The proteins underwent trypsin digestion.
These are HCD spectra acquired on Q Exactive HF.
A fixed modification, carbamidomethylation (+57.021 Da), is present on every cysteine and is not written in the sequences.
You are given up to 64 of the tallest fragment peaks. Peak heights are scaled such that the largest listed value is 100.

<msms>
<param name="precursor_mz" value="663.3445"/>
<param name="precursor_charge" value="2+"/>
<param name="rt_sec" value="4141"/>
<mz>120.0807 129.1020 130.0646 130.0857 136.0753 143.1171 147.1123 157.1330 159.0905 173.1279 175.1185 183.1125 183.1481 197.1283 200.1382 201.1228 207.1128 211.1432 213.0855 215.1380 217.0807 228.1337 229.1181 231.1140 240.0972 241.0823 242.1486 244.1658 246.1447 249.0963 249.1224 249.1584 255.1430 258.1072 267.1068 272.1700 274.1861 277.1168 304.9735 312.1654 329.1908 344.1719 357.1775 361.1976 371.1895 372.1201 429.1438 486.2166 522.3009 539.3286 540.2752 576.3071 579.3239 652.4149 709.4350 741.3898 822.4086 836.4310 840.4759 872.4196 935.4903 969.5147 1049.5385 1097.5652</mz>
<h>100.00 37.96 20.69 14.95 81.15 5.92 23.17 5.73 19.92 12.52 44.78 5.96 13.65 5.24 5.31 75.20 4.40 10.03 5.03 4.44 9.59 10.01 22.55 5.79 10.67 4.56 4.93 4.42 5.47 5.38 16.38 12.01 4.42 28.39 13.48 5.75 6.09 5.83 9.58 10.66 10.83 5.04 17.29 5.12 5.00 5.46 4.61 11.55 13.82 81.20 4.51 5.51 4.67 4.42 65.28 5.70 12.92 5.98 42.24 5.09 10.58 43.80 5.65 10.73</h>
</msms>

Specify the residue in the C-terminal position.
Arginine [R].

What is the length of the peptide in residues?
Residue count: 12.

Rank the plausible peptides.
DLQEMGIPLGPR (0.99)

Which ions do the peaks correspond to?
175.1185: y1
183.1481: int(IP-28)
201.1228: a2
211.1432: int(IP)
229.1181: b2
240.0972: int(QE-18)
242.1486: int(LQ)
255.1430: y2-17
258.1072: int(QE)
272.1700: y2
312.1654: y3-17
329.1908: y3
357.1775: b3
371.1895: int(LQE)
486.2166: b4
522.3009: y5-17
539.3286: y5
652.4149: y6
709.4350: y7
840.4759: y8
969.5147: y9
1097.5652: y10